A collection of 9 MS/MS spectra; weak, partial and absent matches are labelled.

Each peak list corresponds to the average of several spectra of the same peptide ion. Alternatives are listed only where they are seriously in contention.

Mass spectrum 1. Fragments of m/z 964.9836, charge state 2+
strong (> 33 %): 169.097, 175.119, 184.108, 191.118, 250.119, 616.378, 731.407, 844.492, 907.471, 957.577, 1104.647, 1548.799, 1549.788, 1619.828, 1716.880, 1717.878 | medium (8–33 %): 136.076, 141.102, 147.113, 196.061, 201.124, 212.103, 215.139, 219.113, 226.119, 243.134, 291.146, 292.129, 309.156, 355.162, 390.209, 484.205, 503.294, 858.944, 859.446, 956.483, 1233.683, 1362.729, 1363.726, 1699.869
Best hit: N(deam)PPAGEEEFLLDLLTNR
ID confidence: 99%
Mods: deamidation on N1 | Backbone bonds with an ion: 14 of 16 | Stretches of unproven order: G5-E6, T15-N16
Identified fragments:
mz,ion
907.471,y16++
616.378,y5+
1717.878,y15+ isotope
1716.880,y15+
175.119,y1+
1549.788,y13+ isotope
1104.647,y9+
1548.799,y13+
731.407,y6+
844.492,y7+
169.097,internal PA
957.577,y8+
1619.828,y14+
1233.683,y10+
292.129,b3-H2O+
226.119,internal PAG
1363.726,y11+ isotope
1362.729,y11+
141.102,internal PA-CO
390.209,y3+
355.162,internal PAGE
859.446,y15++ isotope
196.061,b2-NH3+
858.944,y15++
503.294,y4+
215.139,internal LT
1699.869,y15-NH3+
484.205,internal PAGEE

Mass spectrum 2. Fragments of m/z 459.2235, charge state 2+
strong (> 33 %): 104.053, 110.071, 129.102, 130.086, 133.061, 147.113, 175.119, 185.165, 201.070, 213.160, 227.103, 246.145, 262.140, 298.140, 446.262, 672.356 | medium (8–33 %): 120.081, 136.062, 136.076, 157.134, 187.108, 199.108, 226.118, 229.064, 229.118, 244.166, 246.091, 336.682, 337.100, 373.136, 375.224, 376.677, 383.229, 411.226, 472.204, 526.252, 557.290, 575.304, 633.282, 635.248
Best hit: MNPEALDK
ID confidence: 99%
Mods: none | Backbone bonds with an ion: 6 of 7 | Stretches of unproven order: M1-N2
Identified fragments:
mz,ion
298.140,internal PEA
104.053,Imm-M
672.356,y6+
147.113,y1+
129.102,y1-H2O+
262.140,y2+
446.262,y4+
130.086,y1-NH3+
575.304,y5+
229.064,b2-NH3+
375.224,y3+
526.252,internal PEALD
336.682,y6++
246.091,b2+
411.226,internal PEAL
557.290,y5-H2O+

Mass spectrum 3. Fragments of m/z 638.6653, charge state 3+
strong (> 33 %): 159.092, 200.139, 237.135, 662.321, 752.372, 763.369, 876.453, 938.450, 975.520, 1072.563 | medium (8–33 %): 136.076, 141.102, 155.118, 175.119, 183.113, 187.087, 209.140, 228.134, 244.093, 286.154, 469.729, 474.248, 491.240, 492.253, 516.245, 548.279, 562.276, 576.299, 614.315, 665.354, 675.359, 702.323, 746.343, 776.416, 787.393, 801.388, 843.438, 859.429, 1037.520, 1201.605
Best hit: N(deam)IGDALKEPAQSLAESAAK
ID confidence: 90%
Mods: deamidation on N1 | Backbone bonds with an ion: 6 of 18 | Stretches of unproven order: N1-I2, G3-L6, P9-Q11, S12-L13, A14-K19
Identified fragments:
mz,ion
200.139,y2-H2O+
1072.563,y11+
843.438,y17++
1201.605,y12+
776.416,y8+
576.299,y6+
665.354,y13++

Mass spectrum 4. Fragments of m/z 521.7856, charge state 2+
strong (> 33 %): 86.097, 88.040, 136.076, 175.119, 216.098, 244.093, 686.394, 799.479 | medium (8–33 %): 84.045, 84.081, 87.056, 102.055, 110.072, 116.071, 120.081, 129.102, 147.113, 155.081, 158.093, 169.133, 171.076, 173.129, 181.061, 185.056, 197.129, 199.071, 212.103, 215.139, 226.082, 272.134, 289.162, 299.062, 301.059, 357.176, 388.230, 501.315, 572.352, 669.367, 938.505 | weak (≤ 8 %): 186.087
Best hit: NELNALVNR
ID confidence: 99%
Mods: none | Backbone bonds with an ion: 7 of 8 | Stretches of unproven order: N1-E2
Identified fragments:
mz,ion
86.097,Imm-L/I
686.394,y6+
244.093,b2+
216.098,a2+
799.479,y7+
175.119,y1+
572.352,y5+
226.082,b2-H2O+
388.230,y3+
501.315,y4+
87.056,a1+
102.055,Imm-E
357.176,b3+
289.162,y2+
84.045,Imm-E-H2O
272.134,y2-NH3+
158.093,y1-NH3+
669.367,y6-NH3+
186.087,internal NA

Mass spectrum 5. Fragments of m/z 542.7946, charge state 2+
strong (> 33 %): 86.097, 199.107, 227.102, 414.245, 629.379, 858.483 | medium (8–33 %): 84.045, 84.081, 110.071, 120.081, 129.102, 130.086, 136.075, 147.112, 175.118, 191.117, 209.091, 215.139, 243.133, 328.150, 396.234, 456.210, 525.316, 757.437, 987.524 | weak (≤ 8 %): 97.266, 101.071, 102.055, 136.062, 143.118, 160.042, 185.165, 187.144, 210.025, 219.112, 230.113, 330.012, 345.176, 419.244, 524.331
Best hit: PETQPIMLR
ID confidence: 99%
Mods: none | Backbone bonds with an ion: 6 of 8 | Stretches of unproven order: P5-I6, M7-L8
Identified fragments:
mz,ion
629.379,y5+
86.097,Imm-L/I
199.107,a2+
227.102,b2+
858.483,y7+
175.118,y1+
987.524,y8+
328.150,b3+
757.437,y6+
209.091,b2-H2O+
456.210,b4+
84.045,Imm-E-H2O
102.055,Imm-E
230.113,internal TQ
419.244,y3+
101.071,Imm-Q

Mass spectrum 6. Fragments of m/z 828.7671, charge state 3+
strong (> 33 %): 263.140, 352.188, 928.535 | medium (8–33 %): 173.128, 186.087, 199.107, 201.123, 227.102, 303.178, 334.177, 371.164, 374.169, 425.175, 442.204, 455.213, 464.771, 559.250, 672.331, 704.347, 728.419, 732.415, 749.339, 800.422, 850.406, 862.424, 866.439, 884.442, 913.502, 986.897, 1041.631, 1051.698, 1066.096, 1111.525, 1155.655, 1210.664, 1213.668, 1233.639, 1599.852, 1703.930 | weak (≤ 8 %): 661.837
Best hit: NANAALESLPEFAN(deam)LPVEELITK
ID confidence: 70%
Alternative assignments: NAN(deam)AALESLPEFANLPVEELITK (confidence 15%)
Too few site-determining ions to place the modification firmly.
Identified fragments (first sequence):
mz,ion
928.535,y8+
186.087,b2+
1210.664,y11-NH3+
464.771,y8++
371.164,b4+
732.415,y6+
866.439,b9-H2O+
374.169,internal PEF
455.213,internal PVEE
442.204,b5+
884.442,b9+
425.175,b5-NH3+

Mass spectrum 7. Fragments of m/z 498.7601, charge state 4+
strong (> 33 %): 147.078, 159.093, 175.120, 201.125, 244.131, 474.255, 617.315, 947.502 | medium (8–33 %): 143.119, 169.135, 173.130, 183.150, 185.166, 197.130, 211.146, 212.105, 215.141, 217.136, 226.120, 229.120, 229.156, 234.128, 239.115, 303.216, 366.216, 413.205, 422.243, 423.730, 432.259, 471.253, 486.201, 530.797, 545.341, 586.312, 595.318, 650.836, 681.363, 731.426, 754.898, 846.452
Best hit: NFDKGLQEITDWIEKR
ID confidence: 99%
Mods: none | Backbone bonds with an ion: 9 of 15 | Stretches of unproven order: N1-Q7
Identified fragments:
mz,ion
244.131,internal DK
474.255,y7++
159.093,Imm-W
947.502,y7+
175.120,y1+
731.426,y5+
432.259,y3+
215.141,internal IT
545.341,y4+
303.216,y2+
366.216,y5++
846.452,y6+
197.130,internal IT-H2O
234.128,a2+
650.836,y10-NH3++
530.797,y8++
595.318,y9++
586.312,y9-H2O++
423.730,y6++

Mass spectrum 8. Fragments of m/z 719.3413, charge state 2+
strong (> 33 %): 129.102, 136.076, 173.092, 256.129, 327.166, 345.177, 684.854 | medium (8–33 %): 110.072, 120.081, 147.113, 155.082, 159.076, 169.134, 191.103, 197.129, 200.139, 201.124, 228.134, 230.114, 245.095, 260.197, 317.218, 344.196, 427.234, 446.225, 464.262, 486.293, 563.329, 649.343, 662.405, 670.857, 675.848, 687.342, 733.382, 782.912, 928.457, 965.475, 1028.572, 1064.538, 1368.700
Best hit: M(ox)PEVNAMYPELK
ID confidence: 85%
Alternative assignments: M(ox)PEVNAM(ox)FPELK (confidence 5%)
Mods: oxidation on M1 | Backbone bonds with an ion: 6 of 11 | Stretches of unproven order: M1-P2, N5-Y8, P9-E10
Identified fragments (first sequence):
mz,ion
136.076,Imm-Y
129.102,y1-H2O+
486.293,y4+
147.113,y1+
687.342,precursor-CH4SO++
965.475,y8+
260.197,y2+
1064.538,y9+
245.095,b2+

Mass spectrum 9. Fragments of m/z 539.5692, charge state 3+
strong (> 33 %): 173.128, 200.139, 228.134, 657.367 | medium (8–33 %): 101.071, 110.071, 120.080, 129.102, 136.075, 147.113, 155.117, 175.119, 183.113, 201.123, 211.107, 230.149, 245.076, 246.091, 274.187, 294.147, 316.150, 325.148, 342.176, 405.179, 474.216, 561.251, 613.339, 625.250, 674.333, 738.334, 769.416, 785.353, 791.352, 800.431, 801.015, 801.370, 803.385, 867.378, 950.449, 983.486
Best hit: NLNM(ox)NFELSDEM(ox)K
ID confidence: 99%
Mods: oxidation on M4 and oxidation on M12 | Backbone bonds with an ion: 7 of 12 | Stretches of unproven order: N1-L2, M4-F6, S9-E11
Identified fragments:
mz,ion
200.139,a2+
228.134,b2+
342.176,b3+
561.251,y5-CH4SO+
625.250,y5+
674.333,y6-CH4SO+
294.147,y2+
129.102,y1-H2O+
738.334,y6+
147.113,y1+
316.150,internal LSD
803.385,y7-CH4SO+
120.080,Imm-F
230.149,y2-CH4SO+
211.107,b2-NH3+
325.148,b3-NH3+
950.449,y8-CH4SO+
405.179,y3-H2O+
867.378,y7+
474.216,y4-CH4SO+

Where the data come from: Sample species: Escherichia coli. Fragmentation = HCD.